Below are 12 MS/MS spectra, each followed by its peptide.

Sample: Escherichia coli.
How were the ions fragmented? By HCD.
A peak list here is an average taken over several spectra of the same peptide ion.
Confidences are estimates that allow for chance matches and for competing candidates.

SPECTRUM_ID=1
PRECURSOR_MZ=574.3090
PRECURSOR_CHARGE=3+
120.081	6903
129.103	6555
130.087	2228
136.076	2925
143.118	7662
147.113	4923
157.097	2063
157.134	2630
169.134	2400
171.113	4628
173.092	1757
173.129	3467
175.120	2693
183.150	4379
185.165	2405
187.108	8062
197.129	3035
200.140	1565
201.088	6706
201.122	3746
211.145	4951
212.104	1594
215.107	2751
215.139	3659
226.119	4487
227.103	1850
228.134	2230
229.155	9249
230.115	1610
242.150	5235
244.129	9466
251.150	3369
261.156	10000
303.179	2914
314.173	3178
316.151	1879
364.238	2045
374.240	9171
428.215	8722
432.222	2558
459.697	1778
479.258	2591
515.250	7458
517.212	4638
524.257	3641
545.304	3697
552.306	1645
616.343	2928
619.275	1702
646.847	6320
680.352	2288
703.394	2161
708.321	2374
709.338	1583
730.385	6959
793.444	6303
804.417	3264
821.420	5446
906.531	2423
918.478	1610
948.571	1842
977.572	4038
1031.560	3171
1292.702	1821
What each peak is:
y2-NH3 229.155
Imm-F 120.081
y1-H2O 129.103
y11²⁺ 646.847
y1 147.113
b2 201.122
a2 173.129
y14²⁺ 804.417
y1-NH3 130.087
y12²⁺ 703.394
b3 316.151
y11 1292.702
Top candidate: ISDIPEFVRGMVMVK
How sure: fairly confident, 90%

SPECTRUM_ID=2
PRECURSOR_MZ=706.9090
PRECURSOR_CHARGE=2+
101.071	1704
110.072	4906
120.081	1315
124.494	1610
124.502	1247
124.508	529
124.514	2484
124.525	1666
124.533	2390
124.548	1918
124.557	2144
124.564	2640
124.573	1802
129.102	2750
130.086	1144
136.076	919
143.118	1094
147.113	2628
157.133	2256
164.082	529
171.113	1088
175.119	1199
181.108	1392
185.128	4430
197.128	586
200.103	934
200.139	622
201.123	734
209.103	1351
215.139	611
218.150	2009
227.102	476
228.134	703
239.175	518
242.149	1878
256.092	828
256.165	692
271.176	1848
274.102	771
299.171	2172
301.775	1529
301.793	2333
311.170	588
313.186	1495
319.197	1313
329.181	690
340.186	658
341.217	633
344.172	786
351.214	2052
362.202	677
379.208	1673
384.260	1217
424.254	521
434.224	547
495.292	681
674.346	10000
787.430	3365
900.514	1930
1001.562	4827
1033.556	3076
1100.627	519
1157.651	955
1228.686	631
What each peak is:
y7 674.346
y10 1001.562
b2 185.128
y8 787.430
y1-H2O 129.102
y1 147.113
a2 157.133
internal AAGV 299.171
y2 218.150
y9 900.514
b4 313.186
y1-NH3 130.086
y12 1157.651
internal AAG 200.103
y2-NH3 201.123
internal AGV 228.134
b3 256.165
internal AGVT 329.181
b6-H2O 495.292
y4 362.202
y13 1228.686
y2-H2O 200.139
y11 1100.627
Top candidate: IAAGVTLLPNTSGAK
How sure: confident, 99%

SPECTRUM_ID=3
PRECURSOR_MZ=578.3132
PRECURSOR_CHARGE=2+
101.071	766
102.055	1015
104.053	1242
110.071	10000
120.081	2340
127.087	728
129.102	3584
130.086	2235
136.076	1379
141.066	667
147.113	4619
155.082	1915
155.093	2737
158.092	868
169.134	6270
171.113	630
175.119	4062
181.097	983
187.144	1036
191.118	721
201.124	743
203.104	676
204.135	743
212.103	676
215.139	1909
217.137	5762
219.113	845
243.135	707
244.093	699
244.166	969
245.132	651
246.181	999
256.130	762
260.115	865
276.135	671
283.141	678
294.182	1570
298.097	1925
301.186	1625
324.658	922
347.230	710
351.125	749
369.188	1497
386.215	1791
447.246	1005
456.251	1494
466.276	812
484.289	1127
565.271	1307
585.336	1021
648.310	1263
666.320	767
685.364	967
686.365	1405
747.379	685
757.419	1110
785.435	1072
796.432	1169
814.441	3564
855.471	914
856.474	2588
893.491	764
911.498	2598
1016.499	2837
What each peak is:
Imm-H 110.071
a2 217.137
y1 147.113
y1-H2O 129.102
y8 814.441
y9 911.498
y1-NH3 130.086
y9²⁺ 456.251
internal PGTATH 565.271
Imm-M 104.053
y8-H2O 796.432
y4 484.289
y7 757.419
y5 585.336
y9-H2O²⁺ 447.246
y2 246.181
y4-H2O 466.276
y9-H2O 893.491
internal PGT 256.130
y3 347.230
b2 245.132
Top candidate: IMPGTATHTVK
How sure: confident, 99%

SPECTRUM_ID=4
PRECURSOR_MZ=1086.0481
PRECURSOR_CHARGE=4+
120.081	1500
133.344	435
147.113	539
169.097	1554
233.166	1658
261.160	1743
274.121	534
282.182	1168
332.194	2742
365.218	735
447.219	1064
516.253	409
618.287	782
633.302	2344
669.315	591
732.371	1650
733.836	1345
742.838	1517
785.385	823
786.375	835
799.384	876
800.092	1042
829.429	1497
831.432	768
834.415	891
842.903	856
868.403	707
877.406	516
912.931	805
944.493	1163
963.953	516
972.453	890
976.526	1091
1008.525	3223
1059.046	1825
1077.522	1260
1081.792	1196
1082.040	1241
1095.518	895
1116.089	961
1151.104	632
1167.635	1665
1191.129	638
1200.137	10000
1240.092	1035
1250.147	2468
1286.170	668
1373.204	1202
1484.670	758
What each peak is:
y18²⁺ 1008.525
b3 332.194
y23²⁺ 1250.147
y5 633.302
y19²⁺ 1059.046
b2 261.160
a2 233.166
y6 732.371
internal PA 169.097
b16²⁺ 742.838
Imm-F 120.081
b16-H2O²⁺ 733.836
b11-H2O 1077.522
p-NH3⁴⁺ M+1 1082.040
p-NH3⁴⁺ 1081.792
internal PAL 282.182
y18-CH4SO²⁺ 976.526
y4 447.219
y22³⁺ 800.092
b11 1095.518
b21²⁺ 972.453
b17²⁺ 799.384
b18²⁺ 842.903
b8 786.375
b20-H2O²⁺ 912.931
b6 618.287
y7 831.432
b16 1484.670
y22-NH3²⁺ 1191.129
y21²⁺ 1151.104
y1 147.113
b19-H2O²⁺ 877.406
b21-NH3²⁺ 963.953
Top candidate: IFAGNDPAHTATGSSGISSATPALTPLM[Oxidation]LDEATGKLVVWDGQK
How sure: fairly confident, 90%

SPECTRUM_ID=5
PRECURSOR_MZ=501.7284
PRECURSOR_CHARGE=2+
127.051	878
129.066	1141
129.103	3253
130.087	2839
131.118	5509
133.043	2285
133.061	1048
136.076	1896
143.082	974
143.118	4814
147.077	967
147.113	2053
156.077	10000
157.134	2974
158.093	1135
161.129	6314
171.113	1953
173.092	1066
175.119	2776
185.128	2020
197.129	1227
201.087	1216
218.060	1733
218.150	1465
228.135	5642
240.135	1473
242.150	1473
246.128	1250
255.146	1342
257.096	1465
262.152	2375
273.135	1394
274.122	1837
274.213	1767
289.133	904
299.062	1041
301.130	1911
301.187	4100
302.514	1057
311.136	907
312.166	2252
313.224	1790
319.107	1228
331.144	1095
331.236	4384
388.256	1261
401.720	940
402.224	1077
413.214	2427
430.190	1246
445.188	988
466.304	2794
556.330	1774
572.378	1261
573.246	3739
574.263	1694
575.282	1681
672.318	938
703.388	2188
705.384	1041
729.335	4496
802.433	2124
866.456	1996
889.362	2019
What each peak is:
y1 156.077
y7 729.335
y5 573.246
y4 413.214
Imm-C(cam) 133.043
y3 312.166
y8 889.362
b2 274.122
y2 255.146
a2 246.128
internal C[Carbamidomethyl]TG 319.107
b3 331.144
y8²⁺ 445.188
y6 672.318
Top candidate: IC[Carbamidomethyl]GVC[Carbamidomethyl]TGVH
How sure: confident, 99%

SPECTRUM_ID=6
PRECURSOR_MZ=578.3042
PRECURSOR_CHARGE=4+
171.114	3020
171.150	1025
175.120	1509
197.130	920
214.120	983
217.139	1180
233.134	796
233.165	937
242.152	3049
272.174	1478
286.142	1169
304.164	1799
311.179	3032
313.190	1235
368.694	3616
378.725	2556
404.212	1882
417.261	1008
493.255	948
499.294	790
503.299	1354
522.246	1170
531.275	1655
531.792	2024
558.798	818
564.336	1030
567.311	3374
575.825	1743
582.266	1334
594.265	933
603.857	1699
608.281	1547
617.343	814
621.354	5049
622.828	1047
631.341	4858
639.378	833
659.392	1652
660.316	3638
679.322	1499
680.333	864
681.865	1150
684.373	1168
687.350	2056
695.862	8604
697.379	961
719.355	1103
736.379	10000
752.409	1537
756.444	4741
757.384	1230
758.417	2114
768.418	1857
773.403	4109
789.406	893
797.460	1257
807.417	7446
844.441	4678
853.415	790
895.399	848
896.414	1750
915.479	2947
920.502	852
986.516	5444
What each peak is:
y6 736.379
b13²⁺ 695.862
y7 807.417
y5 621.354
b12²⁺ 631.341
y6²⁺ 368.694
b11²⁺ 567.311
y5²⁺ 311.179
b13-NH3²⁺ 687.350
b10²⁺ 531.792
y7²⁺ 404.212
b14²⁺ 752.409
b8 797.460
y13²⁺ 757.384
b7 684.373
y6-NH3 719.355
b12-NH3²⁺ 622.828
y3 417.261
y8 920.502
b11-NH3²⁺ 558.798
b5 499.294
Top candidate: KAAIDNAIHQAQELAN[Deamidated]GFNRK
How sure: confident, 99%

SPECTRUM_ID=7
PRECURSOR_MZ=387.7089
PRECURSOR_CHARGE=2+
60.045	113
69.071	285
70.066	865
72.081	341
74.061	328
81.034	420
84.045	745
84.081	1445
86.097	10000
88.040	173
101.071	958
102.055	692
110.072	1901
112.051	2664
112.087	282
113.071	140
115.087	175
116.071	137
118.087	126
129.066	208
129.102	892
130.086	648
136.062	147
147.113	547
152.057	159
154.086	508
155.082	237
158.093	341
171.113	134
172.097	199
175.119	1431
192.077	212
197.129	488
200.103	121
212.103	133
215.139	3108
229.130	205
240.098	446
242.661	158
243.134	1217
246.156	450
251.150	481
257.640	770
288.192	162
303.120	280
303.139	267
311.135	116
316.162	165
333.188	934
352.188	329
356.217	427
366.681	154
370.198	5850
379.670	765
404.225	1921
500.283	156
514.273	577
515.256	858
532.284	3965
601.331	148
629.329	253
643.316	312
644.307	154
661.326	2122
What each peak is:
Imm-L/I 86.097
y5 532.284
a2 215.139
y6 661.326
y4 404.225
y1 175.119
b2 243.134
Imm-Q 101.071
y3 333.188
y5-NH3 515.256
y5-H2O²⁺ 257.640
Imm-E-H2O 84.045
Imm-E 102.055
y5-H2O 514.273
y2 246.156
y1-NH3 158.093
y6-H2O 643.316
Imm-R-NH3 112.087
y2-NH3 229.130
y3-NH3 316.162
internal QA 200.103
Imm-S 60.045
Top candidate: IEQASAR
How sure: confident, 99%

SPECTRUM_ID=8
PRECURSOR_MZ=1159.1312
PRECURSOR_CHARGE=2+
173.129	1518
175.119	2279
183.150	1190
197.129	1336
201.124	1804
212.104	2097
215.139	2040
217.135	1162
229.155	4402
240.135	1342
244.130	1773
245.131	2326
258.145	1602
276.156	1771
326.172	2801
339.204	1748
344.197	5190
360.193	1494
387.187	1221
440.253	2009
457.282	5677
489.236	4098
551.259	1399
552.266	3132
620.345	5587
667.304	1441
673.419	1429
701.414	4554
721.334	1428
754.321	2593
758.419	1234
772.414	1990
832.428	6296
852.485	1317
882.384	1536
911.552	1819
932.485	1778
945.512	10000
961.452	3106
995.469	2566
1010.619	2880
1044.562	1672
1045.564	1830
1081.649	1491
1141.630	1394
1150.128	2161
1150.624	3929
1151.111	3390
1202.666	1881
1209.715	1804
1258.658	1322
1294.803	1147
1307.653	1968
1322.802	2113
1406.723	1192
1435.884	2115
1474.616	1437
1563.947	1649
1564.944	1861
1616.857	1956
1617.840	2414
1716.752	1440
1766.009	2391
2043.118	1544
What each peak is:
b6 701.414
p-NH3²⁺ 1150.624
p-NH3²⁺ M+1 1151.111
y4 552.266
b9 1010.619
y6 754.321
y8 995.469
y14 M+1 1617.840
b16 1766.009
p-H2O²⁺ 1150.128
b13 1435.884
b12 1322.802
y11 1307.653
y14 1616.857
b14 M+1 1564.944
b8 911.552
b11 1209.715
y2 276.156
b14 1563.947
y2-H2O 258.145
y7 882.384
b10 1081.649
y5 667.304
a6 673.419
y3-H2O 387.187
y12 1406.723
a12 1294.803
Top candidate: IRNFGLPIVAQILQSDFEEK
How sure: confident, 99%

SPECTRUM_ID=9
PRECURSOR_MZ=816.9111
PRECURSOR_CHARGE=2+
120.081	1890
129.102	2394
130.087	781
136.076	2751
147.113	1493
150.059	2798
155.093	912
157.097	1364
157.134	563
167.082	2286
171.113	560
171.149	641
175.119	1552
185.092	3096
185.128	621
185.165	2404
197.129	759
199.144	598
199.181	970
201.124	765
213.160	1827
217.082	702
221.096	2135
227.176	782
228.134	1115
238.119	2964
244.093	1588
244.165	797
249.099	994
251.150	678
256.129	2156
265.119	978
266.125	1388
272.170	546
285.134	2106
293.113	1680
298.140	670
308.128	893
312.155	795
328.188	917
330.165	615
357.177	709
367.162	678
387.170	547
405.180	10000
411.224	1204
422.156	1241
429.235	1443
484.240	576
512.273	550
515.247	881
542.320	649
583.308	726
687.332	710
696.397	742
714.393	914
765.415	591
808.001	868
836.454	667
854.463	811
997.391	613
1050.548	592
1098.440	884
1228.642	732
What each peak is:
y4 405.180
internal PSA-H2O 238.119
y1 150.059
a2 185.165
internal PSA 256.129
y2 221.096
b2 213.160
b4 429.235
b4-H2O 411.224
b3 328.188
y3 308.128
b9-H2O 854.463
internal DTL-H2O 312.155
b7-H2O 696.397
b12 1228.642
internal LNE 357.177
b5 542.320
internal DTL 330.165
y4-H2O 387.170
Top candidate: IVDTLTASALNEPSAM
How sure: confident, 99%

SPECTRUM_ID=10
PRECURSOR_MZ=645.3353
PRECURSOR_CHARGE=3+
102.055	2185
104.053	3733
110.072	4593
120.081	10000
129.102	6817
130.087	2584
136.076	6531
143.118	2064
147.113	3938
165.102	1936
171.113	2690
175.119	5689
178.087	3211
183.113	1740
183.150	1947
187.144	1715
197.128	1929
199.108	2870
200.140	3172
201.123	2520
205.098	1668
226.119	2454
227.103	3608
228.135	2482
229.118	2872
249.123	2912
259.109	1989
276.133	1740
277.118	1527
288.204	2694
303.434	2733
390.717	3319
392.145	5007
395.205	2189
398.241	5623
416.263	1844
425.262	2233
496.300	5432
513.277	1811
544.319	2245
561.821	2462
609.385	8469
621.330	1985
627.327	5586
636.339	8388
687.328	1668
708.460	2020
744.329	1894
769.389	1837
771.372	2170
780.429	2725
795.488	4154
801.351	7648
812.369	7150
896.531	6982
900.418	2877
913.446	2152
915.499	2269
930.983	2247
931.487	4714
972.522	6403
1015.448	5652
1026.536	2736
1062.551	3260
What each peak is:
y5 609.385
b8 812.369
y8 896.531
y1 175.119
y7²⁺ 398.241
internal PETSVL 627.327
y4 496.300
Imm-H 110.072
y7 795.488
y2 288.204
y10²⁺ 561.821
y3 425.262
Imm-E 102.055
y6 708.460
a2 183.150
Top candidate: IPGVC[Carbamidomethyl]NGNPETSVLAHIR
How sure: confident, 99%

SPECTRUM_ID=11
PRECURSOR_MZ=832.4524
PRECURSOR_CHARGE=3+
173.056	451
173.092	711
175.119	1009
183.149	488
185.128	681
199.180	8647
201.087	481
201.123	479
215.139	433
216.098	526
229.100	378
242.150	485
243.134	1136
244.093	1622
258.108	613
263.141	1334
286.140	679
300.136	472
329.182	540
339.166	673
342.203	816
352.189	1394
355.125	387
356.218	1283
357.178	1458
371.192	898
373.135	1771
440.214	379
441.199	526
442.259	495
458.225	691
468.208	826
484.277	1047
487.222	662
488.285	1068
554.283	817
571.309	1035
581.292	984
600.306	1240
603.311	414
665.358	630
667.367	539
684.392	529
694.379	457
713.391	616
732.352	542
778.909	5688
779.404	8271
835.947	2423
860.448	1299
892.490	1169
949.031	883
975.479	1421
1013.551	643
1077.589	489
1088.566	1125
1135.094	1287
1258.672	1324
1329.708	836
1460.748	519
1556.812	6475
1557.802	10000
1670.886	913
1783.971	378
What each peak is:
y14 1557.802
a2 199.180
y14²⁺ 779.404
y15²⁺ 835.947
internal DGAE 373.135
internal DGA 244.093
internal IDGA 357.178
y8 975.479
y11 1258.672
y7 860.448
y21²⁺ 1135.094
internal ELL 356.218
y16²⁺ 892.490
internal EL 243.134
y9 1088.566
y4 488.285
y1 175.119
b6-H2O 581.292
y15 1670.886
internal GAEL 371.192
y17²⁺ 949.031
y12 1329.708
b3 342.203
internal AE-CO 173.092
internal LA 185.128
internal IDG 286.140
y18²⁺ 1013.551
y12²⁺ 665.358
internal GAE 258.108
y6 732.352
y13 1460.748
y20²⁺ 1077.589
internal AGL 242.150
internal AE 201.087
internal PMA 300.136
b7-H2O 694.379
internal DG 173.056
internal EL-CO 215.139
y5 603.311
y16 1783.971
internal PM 229.100
Top candidate: IIDGAELLIPMAGLIN[Deamidated]KEDELAR
How sure: confident, 99%

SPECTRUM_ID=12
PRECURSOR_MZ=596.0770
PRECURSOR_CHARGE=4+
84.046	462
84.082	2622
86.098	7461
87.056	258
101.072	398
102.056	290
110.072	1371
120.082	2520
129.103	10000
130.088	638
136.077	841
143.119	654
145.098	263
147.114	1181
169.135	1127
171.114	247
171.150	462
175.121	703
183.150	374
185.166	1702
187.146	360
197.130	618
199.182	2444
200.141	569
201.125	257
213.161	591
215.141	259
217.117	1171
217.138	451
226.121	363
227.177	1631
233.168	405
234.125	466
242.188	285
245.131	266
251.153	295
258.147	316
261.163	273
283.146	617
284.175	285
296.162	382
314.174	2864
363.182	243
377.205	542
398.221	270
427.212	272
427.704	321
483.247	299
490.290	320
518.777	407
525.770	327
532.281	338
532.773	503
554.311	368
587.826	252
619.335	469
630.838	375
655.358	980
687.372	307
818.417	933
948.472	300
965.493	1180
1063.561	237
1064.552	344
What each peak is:
y1-H2O 129.103
Imm-L/I 86.098
Imm-K-NH3 84.082
Imm-F 120.082
y1 147.114
y14-H2O²⁺ 818.417
y1-NH3 130.088
y3 377.205
y5 619.335
Imm-E-H2O 84.046
Imm-Q 101.072
y4 490.290
y2-H2O 258.147
Imm-E 102.056
b2 242.188
Imm-N 87.056
Top candidate: IKPFKNQAFKNGEFIEITEK
How sure: fairly confident, 90%